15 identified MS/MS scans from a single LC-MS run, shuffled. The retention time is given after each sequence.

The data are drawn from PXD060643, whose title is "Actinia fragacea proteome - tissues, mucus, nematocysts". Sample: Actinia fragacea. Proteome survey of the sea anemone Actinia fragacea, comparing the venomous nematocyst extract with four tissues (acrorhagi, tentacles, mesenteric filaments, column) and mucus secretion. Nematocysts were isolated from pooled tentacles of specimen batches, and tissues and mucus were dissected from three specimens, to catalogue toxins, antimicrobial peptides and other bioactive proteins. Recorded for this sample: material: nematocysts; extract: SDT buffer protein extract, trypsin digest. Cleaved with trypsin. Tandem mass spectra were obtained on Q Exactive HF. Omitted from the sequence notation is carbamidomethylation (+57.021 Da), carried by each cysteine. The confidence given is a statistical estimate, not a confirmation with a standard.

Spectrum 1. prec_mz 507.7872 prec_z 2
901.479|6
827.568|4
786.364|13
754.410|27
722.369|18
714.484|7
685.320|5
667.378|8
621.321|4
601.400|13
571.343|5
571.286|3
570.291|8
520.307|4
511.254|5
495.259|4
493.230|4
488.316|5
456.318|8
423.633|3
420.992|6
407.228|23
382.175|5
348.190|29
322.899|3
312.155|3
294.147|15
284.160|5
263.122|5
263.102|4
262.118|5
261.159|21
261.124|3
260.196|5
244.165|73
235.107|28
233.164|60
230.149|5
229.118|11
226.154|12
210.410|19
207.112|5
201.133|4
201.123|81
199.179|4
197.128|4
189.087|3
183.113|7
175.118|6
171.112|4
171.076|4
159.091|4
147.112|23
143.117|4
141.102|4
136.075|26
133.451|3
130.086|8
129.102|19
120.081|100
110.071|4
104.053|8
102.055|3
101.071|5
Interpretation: LFSFLYPK 99%
Peak annotations: 120.081 immonium F, 244.165 y2, 233.164 a2, 348.190 b3, 235.107 internal FS, 754.410 y6, 136.075 immonium Y, 407.228 y3, 147.112 y1, 261.159 b2, 129.102 y1-H2O, 226.154 y2-H2O, 130.086 y1-NH3, 667.378 y5, 901.479 y7, 207.112 internal FS-CO, 382.175 internal FSF, 511.254 internal SFLY, 495.259 b4, 520.307 y4, 261.124 internal YP
Eluted at 66.1 min

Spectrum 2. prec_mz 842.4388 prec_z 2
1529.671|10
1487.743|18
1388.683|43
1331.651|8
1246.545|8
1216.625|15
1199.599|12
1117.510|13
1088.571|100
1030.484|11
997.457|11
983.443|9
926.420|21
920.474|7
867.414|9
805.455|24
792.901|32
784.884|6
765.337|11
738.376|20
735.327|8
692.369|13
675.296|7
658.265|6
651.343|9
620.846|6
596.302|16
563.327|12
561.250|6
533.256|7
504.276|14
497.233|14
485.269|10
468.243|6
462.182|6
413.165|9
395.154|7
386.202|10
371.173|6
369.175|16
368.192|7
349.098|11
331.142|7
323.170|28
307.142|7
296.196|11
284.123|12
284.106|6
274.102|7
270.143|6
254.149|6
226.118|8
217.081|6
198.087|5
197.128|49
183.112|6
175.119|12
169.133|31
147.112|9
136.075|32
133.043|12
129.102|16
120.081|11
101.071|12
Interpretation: VPVGDQPADIEFQIR 99%
Peak annotations: 1088.571 y9, 197.128 b2, 1388.683 y12, 792.901 y14++, 169.133 a2, 805.455 y6, 1487.743 y13, 369.175 internal PVGD, 596.302 b6, 1216.625 y10, 497.233 internal PVGDQ, 692.369 y5, 175.119 y1, 563.327 y4, 284.123 internal PAD, 101.071 immonium Q, 1199.599 y10-NH3, 120.081 immonium F, 296.196 b3, 226.118 internal QP, 1331.651 y11, 920.474 y7, 468.243 b5, 254.149 internal PVG
Eluted at 57.4 min

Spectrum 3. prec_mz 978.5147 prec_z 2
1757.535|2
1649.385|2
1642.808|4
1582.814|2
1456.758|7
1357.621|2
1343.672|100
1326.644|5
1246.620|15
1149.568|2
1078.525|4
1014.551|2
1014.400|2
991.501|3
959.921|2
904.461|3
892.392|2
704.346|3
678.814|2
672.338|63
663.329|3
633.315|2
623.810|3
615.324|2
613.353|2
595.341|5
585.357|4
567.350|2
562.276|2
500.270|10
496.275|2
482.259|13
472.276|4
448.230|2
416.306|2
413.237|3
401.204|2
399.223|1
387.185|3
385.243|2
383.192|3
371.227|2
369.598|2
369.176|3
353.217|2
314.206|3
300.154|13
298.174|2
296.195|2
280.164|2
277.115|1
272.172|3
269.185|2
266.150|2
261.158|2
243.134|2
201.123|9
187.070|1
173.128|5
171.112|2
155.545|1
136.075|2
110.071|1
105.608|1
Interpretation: TVIGELPPASSSLAANICR 99%
Peak annotations: 1343.672 y13, 672.338 y13++, 1246.620 y12, 300.154 internal IGE, 482.259 b5-H2O, 500.270 b5, 201.123 b2, 1456.758 y14, 173.128 a2, 1326.644 y13-NH3, 595.341 b6-H2O, 1078.525 y10, 472.276 a5, 1642.808 y16, 585.357 a6, 904.461 y8, 314.206 b3, 623.810 y12++, 704.346 y6, 413.237 internal IGEL, 991.501 y9, 663.329 y13-H2O++, 633.315 y5, 353.217 b4-H2O, 1149.568 y11, 371.227 b4, 448.230 y3, 296.195 b3-H2O, 613.353 b6, 243.134 internal EL, 171.112 internal IG, 266.150 internal PPA, 562.276 y4, 399.223 internal VIGE, 187.070 internal GE
Eluted at 62.0 min

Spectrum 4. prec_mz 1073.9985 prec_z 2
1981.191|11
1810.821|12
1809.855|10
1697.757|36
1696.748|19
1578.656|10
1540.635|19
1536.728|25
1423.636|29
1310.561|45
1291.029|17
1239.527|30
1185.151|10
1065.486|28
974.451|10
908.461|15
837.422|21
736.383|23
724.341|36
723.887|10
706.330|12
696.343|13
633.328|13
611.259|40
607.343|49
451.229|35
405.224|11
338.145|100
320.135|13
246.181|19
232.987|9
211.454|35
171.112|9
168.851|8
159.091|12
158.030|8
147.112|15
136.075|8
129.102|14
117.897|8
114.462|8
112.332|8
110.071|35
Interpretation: EAHLCILANNCDEPTYVK 99%
Peak annotations: 338.145 b3, 607.343 y5, 1310.561 y11, 611.259 b5, 724.341 b6, 1697.757 y14 13C, 451.229 b4, 110.071 immonium H, 1239.527 y10, 1423.636 y12, 1065.486 prec-NH3++, 1536.728 y13, 736.383 y6, 837.422 b7, 1696.748 y14, 1540.635 b13, 246.181 y2, 147.112 y1, 908.461 b8, 129.102 y1-H2O, 696.343 a6, 320.135 b3-H2O, 706.330 b6-H2O, 1809.855 y15, 136.075 immonium Y
Eluted at 46.4 min

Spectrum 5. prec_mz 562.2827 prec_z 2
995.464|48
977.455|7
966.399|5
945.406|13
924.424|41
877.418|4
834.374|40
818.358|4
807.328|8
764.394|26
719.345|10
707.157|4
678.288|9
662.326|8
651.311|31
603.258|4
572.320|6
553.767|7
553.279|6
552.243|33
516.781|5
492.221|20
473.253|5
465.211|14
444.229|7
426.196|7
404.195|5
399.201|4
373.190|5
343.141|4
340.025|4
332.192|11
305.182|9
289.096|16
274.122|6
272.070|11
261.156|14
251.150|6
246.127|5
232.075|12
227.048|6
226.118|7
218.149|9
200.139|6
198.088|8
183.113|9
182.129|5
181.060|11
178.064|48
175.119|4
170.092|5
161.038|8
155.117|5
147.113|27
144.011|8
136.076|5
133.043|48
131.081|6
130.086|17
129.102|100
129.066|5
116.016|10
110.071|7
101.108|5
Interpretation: KACLVSCSAK 99%
Peak annotations: 129.102 y1-H2O, 133.043 immonium C(cam), 995.464 y9, 924.424 y8, 552.243 y5, 651.311 y6, 147.113 y1, 764.394 y7, 130.086 y1-NH3, 465.211 y4, 305.182 y3, 218.149 y2, 183.113 b2-NH3, 553.767 prec-NH3++, 977.455 b9, 444.229 internal ACLV, 553.279 prec-H2O++, 572.320 b5, 200.139 b2, 101.108 a1, 473.253 b4, 373.190 internal CLV, 182.129 b2-H2O, 343.141 b3-NH3
Eluted at 9.9 min

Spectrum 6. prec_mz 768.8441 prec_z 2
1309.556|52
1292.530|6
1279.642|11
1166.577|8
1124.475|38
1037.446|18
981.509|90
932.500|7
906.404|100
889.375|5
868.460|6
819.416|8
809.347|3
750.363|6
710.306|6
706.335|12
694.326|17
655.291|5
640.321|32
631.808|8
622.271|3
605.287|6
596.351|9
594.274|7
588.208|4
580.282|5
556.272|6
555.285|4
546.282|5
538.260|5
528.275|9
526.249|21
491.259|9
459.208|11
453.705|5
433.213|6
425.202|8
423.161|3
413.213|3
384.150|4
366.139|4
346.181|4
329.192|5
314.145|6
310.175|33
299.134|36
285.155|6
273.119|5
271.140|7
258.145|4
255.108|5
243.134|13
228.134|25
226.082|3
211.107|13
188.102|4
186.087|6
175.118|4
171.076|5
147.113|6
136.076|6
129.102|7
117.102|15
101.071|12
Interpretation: VQGQSMPDNFSGNR 99%
Peak annotations: 906.404 y8, 1309.556 y12, 1124.475 y10, 228.134 b2, 1037.446 y9, 694.326 y6, 211.107 b2-NH3, 101.071 immonium Q, 285.155 b3, 1292.530 y12-NH3, 710.306 y13-H2O++, 433.213 y4, 314.145 internal QGQ, 580.282 y5, 889.375 y8-NH3, 273.119 internal GQS, 453.705 y8++, 255.108 internal GQS-H2O, 175.118 y1, 346.181 y3, 413.213 b4, 809.347 y7
Eluted at 28.7 min

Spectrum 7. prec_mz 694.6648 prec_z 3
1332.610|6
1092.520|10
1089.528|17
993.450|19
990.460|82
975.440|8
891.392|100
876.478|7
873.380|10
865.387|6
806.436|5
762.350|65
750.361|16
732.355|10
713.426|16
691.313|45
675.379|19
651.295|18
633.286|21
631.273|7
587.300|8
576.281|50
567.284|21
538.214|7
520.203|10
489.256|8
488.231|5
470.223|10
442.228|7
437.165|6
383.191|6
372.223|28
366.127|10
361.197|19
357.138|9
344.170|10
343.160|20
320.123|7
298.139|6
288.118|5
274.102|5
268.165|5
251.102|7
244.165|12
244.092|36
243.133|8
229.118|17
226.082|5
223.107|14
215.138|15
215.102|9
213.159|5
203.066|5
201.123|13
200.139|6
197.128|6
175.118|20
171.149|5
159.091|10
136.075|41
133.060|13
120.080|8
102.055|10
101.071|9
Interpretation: YSDATLVDQVVEADSQWR 99%
Peak annotations: 891.392 y7, 990.460 y8, 762.350 y6, 576.281 y4, 691.313 y5, 136.075 immonium Y, 244.092 internal DQ, 633.286 b6-H2O, 175.118 y1, 343.160 internal VDQ, 361.197 y2, 993.450 b9, 651.295 b6, 229.118 internal VE, 1089.528 y9, 750.361 b7, 215.138 internal TL, 223.107 a2, 201.123 internal VE-CO, 873.380 y7-H2O, 159.091 immonium W, 732.355 b7-H2O, 520.203 b5-H2O, 366.127 b3, 102.055 immonium E, 344.170 y2-NH3, 1092.520 b10, 101.071 immonium Q, 215.102 internal VD, 489.256 y3, 975.440 b9-H2O, 251.102 b2, 538.214 b5, 442.228 internal VDQV, 197.128 internal TL-H2O, 437.165 b4, 865.387 b8, 1332.610 y11, 288.118 internal DAT, 203.066 internal SD, 274.102 internal SDA, 213.159 internal LV
Eluted at 74.4 min

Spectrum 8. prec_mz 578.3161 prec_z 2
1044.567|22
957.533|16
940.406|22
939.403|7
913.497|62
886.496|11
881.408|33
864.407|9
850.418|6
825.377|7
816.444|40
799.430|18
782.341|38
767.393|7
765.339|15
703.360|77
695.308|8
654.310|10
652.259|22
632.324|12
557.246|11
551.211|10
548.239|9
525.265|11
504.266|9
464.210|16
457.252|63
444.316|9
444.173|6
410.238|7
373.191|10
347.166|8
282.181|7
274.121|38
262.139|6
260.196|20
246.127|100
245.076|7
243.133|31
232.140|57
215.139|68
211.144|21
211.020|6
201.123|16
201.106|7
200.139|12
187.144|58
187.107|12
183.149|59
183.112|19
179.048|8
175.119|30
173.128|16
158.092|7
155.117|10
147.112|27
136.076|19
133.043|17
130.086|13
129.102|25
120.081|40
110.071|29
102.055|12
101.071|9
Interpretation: LEPLAQDELK 99%
Peak annotations: 703.360 y6, 215.139 a2, 457.252 y8++, 913.497 y8, 816.444 y7, 243.133 b2, 147.112 y1, 129.102 y1-H2O, 260.196 y2, 130.086 y1-NH3, 102.055 immonium E, 632.324 y5, 525.265 internal PLAQD, 654.310 internal PLAQDE, 101.071 immonium Q, 504.266 y4, 767.393 b7, 282.181 internal PLA, 410.238 internal PLAQ, 444.173 internal AQDE
Eluted at 39.1 min

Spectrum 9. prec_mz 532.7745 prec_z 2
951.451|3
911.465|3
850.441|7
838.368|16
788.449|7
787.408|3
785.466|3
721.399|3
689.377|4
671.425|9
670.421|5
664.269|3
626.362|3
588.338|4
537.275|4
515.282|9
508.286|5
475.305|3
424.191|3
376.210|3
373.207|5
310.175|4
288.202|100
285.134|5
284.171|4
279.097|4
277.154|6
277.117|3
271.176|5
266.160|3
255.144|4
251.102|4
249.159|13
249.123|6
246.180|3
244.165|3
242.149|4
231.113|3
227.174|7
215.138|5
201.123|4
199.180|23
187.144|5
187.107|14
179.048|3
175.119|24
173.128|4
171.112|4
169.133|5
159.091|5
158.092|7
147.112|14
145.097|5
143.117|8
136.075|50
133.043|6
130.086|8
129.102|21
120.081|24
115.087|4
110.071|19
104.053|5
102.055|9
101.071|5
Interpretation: LLYEDFHK 95%
Peak annotations: 136.075 immonium Y, 120.081 immonium F, 199.180 a2, 129.102 y1-H2O, 110.071 immonium H, 838.368 y6, 147.112 y1, 102.055 immonium E, 130.086 y1-NH3, 227.174 b2, 284.171 y2, 266.160 y2-H2O, 951.451 y7
Eluted at 34.3 min

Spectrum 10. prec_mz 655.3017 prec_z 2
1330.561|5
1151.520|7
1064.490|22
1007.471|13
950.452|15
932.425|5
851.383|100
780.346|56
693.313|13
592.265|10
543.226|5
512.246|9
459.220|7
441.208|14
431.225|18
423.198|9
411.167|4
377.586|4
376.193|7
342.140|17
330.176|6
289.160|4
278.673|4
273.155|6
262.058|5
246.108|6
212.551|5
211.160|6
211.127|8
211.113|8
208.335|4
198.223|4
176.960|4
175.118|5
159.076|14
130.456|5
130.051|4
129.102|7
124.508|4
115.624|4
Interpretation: TGSGGVASTSESNR 99%
Peak annotations: 851.383 y8, 780.346 y7, 1064.490 y11, 431.225 a6, 342.140 b5-H2O, 950.452 y9, 441.208 b6-H2O, 159.076 b2, 693.313 y6, 1007.471 y10, 592.265 y5, 512.246 b7-H2O, 1151.520 y12, 376.193 y3, 459.220 b6, 246.108 b3, 175.118 y1, 289.160 y2
Eluted at 8.7 min

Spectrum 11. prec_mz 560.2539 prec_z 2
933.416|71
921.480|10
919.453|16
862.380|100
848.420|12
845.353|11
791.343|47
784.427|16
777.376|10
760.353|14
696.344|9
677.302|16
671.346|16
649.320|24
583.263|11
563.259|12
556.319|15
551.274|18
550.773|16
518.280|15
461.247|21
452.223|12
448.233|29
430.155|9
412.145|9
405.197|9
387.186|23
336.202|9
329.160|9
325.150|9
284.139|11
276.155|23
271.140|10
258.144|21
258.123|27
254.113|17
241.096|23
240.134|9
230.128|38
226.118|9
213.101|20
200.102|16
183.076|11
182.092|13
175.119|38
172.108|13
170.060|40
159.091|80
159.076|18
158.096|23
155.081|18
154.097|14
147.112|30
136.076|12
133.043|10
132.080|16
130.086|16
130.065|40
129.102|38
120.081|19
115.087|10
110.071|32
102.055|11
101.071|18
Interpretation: WAANNDCIR 99%
Peak annotations: 862.380 y7, 159.091 immonium W, 933.416 y8, 791.343 y6, 230.128 a2, 175.119 y1, 448.233 y3, 258.123 b2, 677.302 y5, 563.259 y4, 845.353 y7-NH3, 133.043 immonium C(cam), 329.160 b3
Eluted at 24.5 min

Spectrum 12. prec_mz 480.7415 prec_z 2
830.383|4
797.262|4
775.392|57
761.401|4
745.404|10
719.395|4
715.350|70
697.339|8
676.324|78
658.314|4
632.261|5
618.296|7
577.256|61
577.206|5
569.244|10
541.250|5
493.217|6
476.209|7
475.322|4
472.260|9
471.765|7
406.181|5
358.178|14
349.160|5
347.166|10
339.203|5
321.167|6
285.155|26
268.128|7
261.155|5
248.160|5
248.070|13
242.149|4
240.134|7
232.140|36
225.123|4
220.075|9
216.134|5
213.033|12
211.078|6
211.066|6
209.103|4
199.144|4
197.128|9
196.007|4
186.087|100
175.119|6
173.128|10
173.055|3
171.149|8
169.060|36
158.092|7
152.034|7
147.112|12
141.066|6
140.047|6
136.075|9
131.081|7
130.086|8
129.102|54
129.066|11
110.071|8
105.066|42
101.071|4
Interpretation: GQVVTEDGR 99%
Peak annotations: 186.087 b2, 676.324 y6, 577.256 y5, 775.392 y7, 232.140 y2, 169.060 b2-NH3, 285.155 b3, 347.166 y3, 171.149 internal VV-CO, 158.092 a2, 476.209 y4, 268.128 b3-NH3, 175.119 y1, 101.071 immonium Q, 658.314 y6-H2O, 199.144 internal VV, 173.055 internal DG
Eluted at 11.9 min

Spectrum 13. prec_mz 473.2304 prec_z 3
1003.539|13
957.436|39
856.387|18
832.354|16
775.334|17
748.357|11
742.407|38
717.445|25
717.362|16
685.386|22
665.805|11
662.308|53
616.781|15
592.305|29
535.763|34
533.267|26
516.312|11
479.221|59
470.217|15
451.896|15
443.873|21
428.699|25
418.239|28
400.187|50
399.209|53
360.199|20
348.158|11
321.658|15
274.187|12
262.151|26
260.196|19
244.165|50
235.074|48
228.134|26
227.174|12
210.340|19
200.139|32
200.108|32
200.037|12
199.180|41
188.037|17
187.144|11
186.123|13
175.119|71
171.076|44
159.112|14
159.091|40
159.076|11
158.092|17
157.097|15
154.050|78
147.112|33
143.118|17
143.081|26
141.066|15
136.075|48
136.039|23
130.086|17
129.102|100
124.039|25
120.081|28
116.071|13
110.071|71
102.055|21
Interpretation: SM[+15.9949]LITGHEDGSVR 99%
Peak annotations: 175.119 y1, 110.071 immonium H, 479.221 y9++, 662.308 y6, 400.187 y7++, 235.074 b2, 171.076 b2-CH4SO, 957.436 y9, 535.763 y10++, 592.305 y11++, 418.239 y4, 533.267 y5, 428.699 y8++, 102.055 immonium E, 856.387 y8, 158.092 y1-NH3, 470.217 y9-H2O++, 451.896 prec-CH4SO+++, 274.187 y2, 348.158 b3
Eluted at 20.1 min

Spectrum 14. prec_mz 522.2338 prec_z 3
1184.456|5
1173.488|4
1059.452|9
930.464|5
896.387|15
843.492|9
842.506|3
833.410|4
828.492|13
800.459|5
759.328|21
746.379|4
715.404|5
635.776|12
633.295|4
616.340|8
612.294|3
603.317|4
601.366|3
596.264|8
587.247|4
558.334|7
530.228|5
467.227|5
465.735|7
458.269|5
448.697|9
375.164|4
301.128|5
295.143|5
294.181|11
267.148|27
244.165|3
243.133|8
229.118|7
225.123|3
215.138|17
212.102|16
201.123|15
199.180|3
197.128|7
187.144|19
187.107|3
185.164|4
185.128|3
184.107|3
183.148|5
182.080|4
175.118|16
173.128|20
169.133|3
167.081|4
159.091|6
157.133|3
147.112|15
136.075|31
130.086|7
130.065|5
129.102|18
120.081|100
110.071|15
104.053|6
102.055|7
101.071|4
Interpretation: FFPNYHYEYER 99%
Peak annotations: 120.081 immonium F, 136.075 immonium Y, 267.148 a2, 759.328 y5, 175.118 y1, 212.102 internal PN, 110.071 immonium H, 896.387 y6, 635.776 y9++, 1059.452 y7, 448.697 y6++, 596.264 y4, 102.055 immonium E, 467.227 y3, 530.228 y7++, 301.128 internal YH, 295.143 b2, 1173.488 y8, 587.247 y8++, 375.164 internal PNY, 184.107 internal PN-CO
Eluted at 43.1 min

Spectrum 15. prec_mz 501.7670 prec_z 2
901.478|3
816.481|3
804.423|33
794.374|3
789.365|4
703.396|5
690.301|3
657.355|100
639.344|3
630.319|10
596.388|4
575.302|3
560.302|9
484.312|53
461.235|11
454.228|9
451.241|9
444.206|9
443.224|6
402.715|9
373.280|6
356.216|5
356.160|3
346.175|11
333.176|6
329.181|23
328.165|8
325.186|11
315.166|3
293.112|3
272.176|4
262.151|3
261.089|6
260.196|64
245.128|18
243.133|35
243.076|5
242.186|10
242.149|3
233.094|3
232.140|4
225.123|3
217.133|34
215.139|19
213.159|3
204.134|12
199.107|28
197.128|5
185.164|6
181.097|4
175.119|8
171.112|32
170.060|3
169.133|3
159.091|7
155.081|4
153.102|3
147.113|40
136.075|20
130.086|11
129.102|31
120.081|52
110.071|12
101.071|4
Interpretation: TPFPVQEGK 99%
Peak annotations: 657.355 y6, 120.081 immonium F, 147.113 y1, 217.133 internal PF-CO, 804.423 y7, 171.112 a2, 129.102 y1-H2O, 199.107 b2, 329.181 y6++, 245.128 internal PF, 204.134 y2, 325.186 internal PVQ, 461.235 y4, 346.175 b3, 130.086 y1-NH3, 560.302 y5, 444.206 y4-NH3, 454.228 internal PVQE, 402.715 y7++, 451.241 y8++, 328.165 b3-H2O, 333.176 y3, 443.224 b4, 197.128 internal PV, 181.097 b2-H2O, 101.071 immonium Q, 169.133 internal PV-CO, 901.478 y8, 315.166 y3-H2O, 639.344 y6-H2O
Eluted at 27.6 min